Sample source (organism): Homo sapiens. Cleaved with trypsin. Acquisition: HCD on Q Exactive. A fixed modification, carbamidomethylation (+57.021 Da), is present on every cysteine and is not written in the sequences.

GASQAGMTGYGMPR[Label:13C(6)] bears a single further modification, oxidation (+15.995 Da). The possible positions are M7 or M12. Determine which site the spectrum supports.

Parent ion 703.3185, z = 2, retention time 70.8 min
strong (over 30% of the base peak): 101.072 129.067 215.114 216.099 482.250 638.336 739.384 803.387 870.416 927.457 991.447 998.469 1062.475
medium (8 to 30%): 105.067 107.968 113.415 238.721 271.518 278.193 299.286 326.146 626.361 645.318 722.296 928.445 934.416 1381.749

The ions y4 at 482.250, y5 at 645.318 and y7 at 803.387 fit M12 and not M7. The site turns out to be M12: GASQAGMTGYGM[Oxidation]PR[Label:13C(6)].

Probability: 99%
Assigned peaks: 101.072 [a2]; 129.067 [b2]; 216.099 [b3]; 278.193 [y2]; 326.146 [b4-H2O]; 482.250 [y4]; 638.336 [y6-CH4SO]; 645.318 [y5]; 739.384 [y7-CH4SO]; 803.387 [y7]; 991.447 [y9]; 1062.475 [y10]